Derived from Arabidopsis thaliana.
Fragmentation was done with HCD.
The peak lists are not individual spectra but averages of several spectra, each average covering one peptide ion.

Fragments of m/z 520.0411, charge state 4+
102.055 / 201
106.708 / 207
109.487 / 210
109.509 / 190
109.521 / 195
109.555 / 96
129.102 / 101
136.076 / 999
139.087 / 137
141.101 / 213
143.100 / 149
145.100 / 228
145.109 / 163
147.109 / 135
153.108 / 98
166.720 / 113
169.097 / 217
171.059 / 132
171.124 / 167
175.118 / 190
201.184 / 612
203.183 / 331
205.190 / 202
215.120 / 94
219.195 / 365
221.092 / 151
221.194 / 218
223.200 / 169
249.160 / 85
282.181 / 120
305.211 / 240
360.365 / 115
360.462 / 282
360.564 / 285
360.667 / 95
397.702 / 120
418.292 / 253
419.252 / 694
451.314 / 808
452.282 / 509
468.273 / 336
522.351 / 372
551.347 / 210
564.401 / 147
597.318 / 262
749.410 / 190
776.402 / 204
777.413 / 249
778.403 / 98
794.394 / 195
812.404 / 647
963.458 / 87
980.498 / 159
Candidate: (+304.21)-YETNPALYGELAK(+304.21) - 0.99
Chemical formula: C81[13C]14H149N21[15N]2O28
Calculated monoisotopic mass: 2076.1353 Da
Bonds covered: 6 of 12
Order not fixed by the main ion series: T3-N4, P5-A6, L7-L11
Peak annotations: 102.055 -> immonium E; 136.076 -> immonium Y; 282.181 -> internal PAL; 305.211 -> cleaved tag; 451.314 -> y1; 468.273 -> b1; 522.351 -> y2; 597.318 -> b2; 794.394 -> b4-18; 812.404 -> b4; 963.458 -> b6-17; 980.498 -> b6